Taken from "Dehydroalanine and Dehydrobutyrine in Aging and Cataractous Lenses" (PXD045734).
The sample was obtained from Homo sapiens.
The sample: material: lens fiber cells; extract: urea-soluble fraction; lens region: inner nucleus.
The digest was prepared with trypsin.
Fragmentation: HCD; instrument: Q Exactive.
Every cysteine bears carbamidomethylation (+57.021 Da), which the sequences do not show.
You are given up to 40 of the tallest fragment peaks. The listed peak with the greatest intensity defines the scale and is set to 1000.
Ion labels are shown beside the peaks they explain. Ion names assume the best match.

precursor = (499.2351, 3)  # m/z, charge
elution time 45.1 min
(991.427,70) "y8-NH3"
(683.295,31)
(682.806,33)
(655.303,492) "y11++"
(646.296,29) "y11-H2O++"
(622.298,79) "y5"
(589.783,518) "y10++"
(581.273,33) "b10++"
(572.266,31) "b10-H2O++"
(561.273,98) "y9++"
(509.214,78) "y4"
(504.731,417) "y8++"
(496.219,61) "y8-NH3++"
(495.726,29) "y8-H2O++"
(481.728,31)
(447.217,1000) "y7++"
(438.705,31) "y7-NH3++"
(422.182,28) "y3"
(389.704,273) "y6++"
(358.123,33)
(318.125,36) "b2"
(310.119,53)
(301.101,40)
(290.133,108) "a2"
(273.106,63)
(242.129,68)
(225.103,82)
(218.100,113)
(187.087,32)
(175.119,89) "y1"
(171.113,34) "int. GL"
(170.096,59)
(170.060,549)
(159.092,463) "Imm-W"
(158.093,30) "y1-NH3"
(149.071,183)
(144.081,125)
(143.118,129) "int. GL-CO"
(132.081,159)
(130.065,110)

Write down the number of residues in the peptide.
It contains 12 residues.

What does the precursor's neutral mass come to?
Taking the proton mass 1.00728 off the m/z and then multiplying by 3 gives 1494.683 Da.

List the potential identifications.
WMGLN(+0.98)DRLSSCR
Confidence: high, 99%
Also possible: nothing close

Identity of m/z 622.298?
That peak, m/z 622.298, is y5: the last 5 residues (LSSCR), charge 1+.

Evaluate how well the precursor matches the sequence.
The error is +8.5 ppm, given a calculated m/z of 499.2309.

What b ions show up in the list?
b2 and b10.

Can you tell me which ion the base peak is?
Peak m/z 447.217 -> y7++: the last 7 residues (DRLSSCR), charge 2+.